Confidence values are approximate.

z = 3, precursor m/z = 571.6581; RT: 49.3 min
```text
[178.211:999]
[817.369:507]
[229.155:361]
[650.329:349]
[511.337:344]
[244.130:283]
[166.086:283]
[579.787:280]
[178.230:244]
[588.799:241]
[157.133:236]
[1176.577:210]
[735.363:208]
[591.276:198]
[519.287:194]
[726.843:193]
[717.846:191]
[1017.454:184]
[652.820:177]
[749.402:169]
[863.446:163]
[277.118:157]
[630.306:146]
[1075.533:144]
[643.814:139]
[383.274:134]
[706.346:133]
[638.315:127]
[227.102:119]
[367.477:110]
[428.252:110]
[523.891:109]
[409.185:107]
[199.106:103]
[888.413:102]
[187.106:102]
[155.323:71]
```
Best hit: RLLQPK(gg)NVMVSTGR
Assignment confidence: very likely, 90%
Next best: none close
Mods: a diglycine remnant of ubiquitin on K6
Calculated monoisotopic mass: 1711.9516 Da
Mass error: +0.5 ppm
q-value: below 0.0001
Order not shown by the fragments: R1-L3, P5-K6, V10-R14
Peak labels:
b3: 383.274
b4: 511.337
y5: 519.287
y6: 650.329
y7: 749.402
y8: 863.446

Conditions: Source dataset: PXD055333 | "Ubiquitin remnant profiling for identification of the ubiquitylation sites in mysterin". The sample under study is from Homo sapiens. Experimental condition: strain: HEK293T; material: cells; genotype: mysterin wild type overexpression; extract: K-ε-GG ubiquitin remnant peptide enrichment. The enzyme used for digestion was trypsin. For these measurements the instrument was Orbitrap Fusion Lumos and fragmentation was done by HCD.